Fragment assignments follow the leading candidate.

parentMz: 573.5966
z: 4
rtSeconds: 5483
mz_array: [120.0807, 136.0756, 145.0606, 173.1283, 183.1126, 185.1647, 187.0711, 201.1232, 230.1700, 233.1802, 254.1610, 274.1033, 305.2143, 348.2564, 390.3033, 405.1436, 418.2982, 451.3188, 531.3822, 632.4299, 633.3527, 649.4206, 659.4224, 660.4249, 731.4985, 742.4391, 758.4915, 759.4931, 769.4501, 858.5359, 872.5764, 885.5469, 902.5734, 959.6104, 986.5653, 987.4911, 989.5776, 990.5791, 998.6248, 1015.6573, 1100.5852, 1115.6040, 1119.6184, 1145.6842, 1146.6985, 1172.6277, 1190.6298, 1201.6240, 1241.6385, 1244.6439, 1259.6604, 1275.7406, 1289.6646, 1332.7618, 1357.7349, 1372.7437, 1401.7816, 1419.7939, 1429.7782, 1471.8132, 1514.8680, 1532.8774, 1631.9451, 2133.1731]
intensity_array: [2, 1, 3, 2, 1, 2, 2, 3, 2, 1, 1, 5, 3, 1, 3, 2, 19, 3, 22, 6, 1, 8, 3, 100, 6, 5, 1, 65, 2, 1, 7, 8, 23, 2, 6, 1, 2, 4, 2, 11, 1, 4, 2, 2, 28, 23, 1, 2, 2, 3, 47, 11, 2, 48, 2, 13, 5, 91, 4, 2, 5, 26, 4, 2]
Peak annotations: 451.3188 (y1 +K[+304.2071]), 649.4206 (y3 +PT), 902.5734 (y5 +PR), 1015.6573 (y6 +L), 1146.6985 (y7 +M), 1275.7406 (y8 +E), 1332.7618 (y9 +G), 1419.7939 (y10 +S), 1532.8774 (y11 +L), 1631.9451 (y12 +V), 418.2982 (b1 +[+304.2071]-L), 531.3822 (b2 +L), 660.4249 (b3 +E), 759.4931 (b4 +V), 872.5764 (b5 +L), 959.6104 (b6 +S), 885.5469 (y5-NH3), 1401.7816 (y10-H2O), 1514.8680 (y11-H2O), 998.6248 (b7-H2O), 390.3033 (a1), 632.4299 (a3), 731.4985 (a4), 145.0606 (internal SG), 173.1283 (internal LS-CO), 183.1126 (internal LS-H2O), 187.0711 (internal GE), 201.1232 (internal LS), 254.1610 (internal PR), 274.1033 (internal SGE), 405.1436 (internal SGEM), 305.2143 (intact tag)
Likeliest peptide: [+304.2071]-LLEVLSGEMLPRPTK[+304.2071], almost certain
Molecular formula: C91[13C]14H181N21[15N]4O28S
Calculated mass: 2290.3580 Da
Mass error: -0.3 ppm
Explained intensity: 78%
Bonds covered: 12 of 14
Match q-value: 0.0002
Neutral mass: 2290.357 Da
Order not shown by the fragments: P11-R12, P13-T14

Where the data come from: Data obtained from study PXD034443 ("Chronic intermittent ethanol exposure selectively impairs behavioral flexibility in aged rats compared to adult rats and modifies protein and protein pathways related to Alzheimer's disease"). The sample was prepared from Rattus norvegicus. Recorded for this sample: material: hippocampus; time: aged (70 weeks old at start); tmt mix: ethanol gavage and water gavage rats; fraction: 23. Digestion protease: trypsin. Spectra were acquired on Q Exactive HF.